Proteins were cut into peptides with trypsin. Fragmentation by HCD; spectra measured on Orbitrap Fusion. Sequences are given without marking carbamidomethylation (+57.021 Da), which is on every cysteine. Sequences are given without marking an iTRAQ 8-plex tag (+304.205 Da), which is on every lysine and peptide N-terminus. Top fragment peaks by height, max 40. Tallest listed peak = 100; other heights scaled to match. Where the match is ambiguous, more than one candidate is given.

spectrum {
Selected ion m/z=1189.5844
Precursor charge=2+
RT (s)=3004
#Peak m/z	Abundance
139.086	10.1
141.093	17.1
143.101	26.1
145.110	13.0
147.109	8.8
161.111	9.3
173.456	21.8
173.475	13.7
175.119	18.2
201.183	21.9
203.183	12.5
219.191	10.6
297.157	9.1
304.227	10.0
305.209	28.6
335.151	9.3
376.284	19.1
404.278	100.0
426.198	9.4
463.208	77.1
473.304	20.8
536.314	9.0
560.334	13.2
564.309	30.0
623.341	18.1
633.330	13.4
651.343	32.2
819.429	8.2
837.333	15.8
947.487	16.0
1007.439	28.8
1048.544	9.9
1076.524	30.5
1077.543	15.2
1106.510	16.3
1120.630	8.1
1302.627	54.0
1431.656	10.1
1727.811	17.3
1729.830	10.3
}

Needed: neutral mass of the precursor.
2377.154 Da. Working: subtract the proton mass 1.00728 from the m/z, then multiply by 2.

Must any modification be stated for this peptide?
No, none.

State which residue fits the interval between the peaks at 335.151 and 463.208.
Delta = 128.057; match: glutamine (Q) (residue mass 128.059).

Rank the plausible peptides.
VCSPAQEPVVGICVDQCR
Estimated probability: 99%
Other candidates: n/a

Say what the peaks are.
b1	404.278
y3	463.208
y11	1302.627
b3	651.343
b7	1076.524
b2	564.309
y8	1007.439
a1	376.284
y1	175.119
a3	623.341
y15	1727.811
y9	1106.510
b6	947.487
y6	837.333
b3-H2O	633.330
y12	1431.656
a7	1048.544
int. PAQE	426.198
y2	335.151
int. PAQ	297.157
a2	536.314
b5	819.429

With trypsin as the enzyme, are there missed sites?
None.